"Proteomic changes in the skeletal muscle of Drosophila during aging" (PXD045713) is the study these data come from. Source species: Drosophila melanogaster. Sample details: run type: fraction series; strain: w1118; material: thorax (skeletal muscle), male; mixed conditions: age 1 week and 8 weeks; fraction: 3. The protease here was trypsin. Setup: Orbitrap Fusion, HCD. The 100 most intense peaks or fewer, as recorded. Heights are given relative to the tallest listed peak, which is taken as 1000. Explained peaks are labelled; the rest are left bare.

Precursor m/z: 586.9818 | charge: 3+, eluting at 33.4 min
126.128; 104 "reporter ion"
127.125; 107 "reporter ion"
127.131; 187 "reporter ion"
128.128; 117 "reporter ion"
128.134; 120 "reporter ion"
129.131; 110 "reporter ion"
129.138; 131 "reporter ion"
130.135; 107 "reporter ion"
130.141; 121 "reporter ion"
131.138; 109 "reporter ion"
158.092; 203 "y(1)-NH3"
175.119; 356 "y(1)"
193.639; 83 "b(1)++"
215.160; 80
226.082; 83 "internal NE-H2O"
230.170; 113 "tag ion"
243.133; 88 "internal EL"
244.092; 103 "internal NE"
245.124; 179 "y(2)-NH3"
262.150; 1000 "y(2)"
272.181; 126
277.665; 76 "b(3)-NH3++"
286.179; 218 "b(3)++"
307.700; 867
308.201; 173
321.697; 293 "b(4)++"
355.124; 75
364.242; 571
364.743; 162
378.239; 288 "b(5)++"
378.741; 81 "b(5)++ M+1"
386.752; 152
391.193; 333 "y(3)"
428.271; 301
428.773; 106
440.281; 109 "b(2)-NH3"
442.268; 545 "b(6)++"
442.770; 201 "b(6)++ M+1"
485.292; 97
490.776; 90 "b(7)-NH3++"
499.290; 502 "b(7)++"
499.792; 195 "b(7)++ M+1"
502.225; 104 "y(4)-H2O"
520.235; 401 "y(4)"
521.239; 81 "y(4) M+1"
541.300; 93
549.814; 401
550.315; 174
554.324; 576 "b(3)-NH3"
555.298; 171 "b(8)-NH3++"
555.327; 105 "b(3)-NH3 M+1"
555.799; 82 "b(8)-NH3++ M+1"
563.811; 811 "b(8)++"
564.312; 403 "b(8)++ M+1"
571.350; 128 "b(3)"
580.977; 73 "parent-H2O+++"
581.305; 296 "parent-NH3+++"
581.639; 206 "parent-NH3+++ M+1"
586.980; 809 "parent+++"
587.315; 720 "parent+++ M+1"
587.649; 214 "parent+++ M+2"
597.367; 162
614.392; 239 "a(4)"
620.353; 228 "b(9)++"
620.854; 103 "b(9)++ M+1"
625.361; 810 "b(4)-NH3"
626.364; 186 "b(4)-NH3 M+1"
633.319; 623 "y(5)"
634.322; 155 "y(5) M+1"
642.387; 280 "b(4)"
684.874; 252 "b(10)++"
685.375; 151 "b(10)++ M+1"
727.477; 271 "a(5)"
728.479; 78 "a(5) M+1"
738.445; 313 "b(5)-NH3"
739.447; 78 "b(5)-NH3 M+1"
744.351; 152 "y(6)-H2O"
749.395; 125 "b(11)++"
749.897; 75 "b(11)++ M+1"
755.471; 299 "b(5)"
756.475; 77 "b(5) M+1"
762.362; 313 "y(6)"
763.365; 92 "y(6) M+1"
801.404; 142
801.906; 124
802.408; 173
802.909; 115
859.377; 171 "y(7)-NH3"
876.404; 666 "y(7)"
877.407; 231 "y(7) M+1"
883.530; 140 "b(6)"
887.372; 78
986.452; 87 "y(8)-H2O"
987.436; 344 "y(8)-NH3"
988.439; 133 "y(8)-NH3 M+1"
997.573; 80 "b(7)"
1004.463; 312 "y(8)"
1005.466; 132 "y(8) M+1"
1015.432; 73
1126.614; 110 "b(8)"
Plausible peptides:
  [TMT6plex]-RANALQNELEESR [very strong]
Modified residues: a TMT 6/10/11-plex tag on the N-terminus | Monoisotopic mass: 1757.9223 Da | Backbone bonds with an ion: 11 of 12 | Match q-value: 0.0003 | Measured neutral mass: 1757.924 Da